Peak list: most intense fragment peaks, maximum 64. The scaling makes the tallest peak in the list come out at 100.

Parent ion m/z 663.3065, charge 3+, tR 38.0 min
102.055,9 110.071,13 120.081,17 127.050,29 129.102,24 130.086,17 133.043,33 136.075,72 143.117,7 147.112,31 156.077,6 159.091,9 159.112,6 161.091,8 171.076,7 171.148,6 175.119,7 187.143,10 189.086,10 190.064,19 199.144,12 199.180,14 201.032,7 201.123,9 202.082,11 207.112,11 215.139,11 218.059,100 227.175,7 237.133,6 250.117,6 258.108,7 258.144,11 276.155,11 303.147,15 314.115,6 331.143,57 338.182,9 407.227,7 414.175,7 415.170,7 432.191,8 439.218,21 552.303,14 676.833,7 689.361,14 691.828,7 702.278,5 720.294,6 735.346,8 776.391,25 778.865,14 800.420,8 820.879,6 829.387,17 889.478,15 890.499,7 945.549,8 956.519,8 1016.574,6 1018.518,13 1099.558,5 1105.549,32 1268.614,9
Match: C(+57.02)GLTSSNYSELSHLYEK, high, 99%
Formula: C85H130N22O31S
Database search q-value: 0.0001
Observed mass: 1986.898 Da
Residues the ladder does not order: C1-G2
Interpreted peaks:
102.055,9 [imm. E] 110.071,13 [imm. H] 120.081,17 [none] 127.050,29 [none] 129.102,24 [y1-H2O+] 130.086,17 [y1-NH3+] 133.043,33 [a1+] 136.075,72 [imm. Y] 143.117,7 [none] 147.112,31 [y1+] 156.077,6 [none] 159.091,9 [none] 159.112,6 [none] 161.091,8 [internal TS-CO] 171.076,7 [internal TS-H2O] 171.148,6 [none] 175.119,7 [none] 187.143,10 [internal LT-CO] 189.086,10 [internal TS] 190.064,19 [a2+] 199.144,12 [none] 199.180,14 [none] 201.032,7 [none] 201.123,9 [internal LS] 202.082,11 [internal SN] 207.112,11 [none] 215.139,11 [internal LT] 218.059,100 [b2+] 227.175,7 [none] 237.133,6 [none] 250.117,6 [none] 258.108,7 [none] 258.144,11 [y2-H2O+] 276.155,11 [y2+] 303.147,15 [a3+] 314.115,6 [none] 331.143,57 [b3+] 338.182,9 [internal LSH] 407.227,7 [none] 414.175,7 [b4-H2O+] 415.170,7 [none] 432.191,8 [b4+] 439.218,21 [y3+] 552.303,14 [y4+] 676.833,7 [none] 689.361,14 [y5+] 691.828,7 [y11++] 702.278,5 [b7-H2O+] 720.294,6 [b7+] 735.346,8 [y12++] 776.391,25 [y6+] 778.865,14 [y13++] 800.420,8 [none] 820.879,6 [y14-NH3++] 829.387,17 [y14++] 889.478,15 [y7+] 890.499,7 [none] 945.549,8 [none] 956.519,8 [none] 1016.574,6 [none] 1018.518,13 [y8+] 1099.558,5 [none] 1105.549,32 [y9+] 1268.614,9 [y10+]

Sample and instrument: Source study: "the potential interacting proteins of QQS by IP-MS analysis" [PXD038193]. Organism of origin: Arabidopsis thaliana. Experimental condition: material: anthers; time: flower stage 12-15; genotype: QQS overexpression (35S:QQS-Flag); extract: anti-FLAG immunoprecipitation. Proteolytic enzyme: trypsin. Spectra were recorded on LTQ using HCD fragmentation.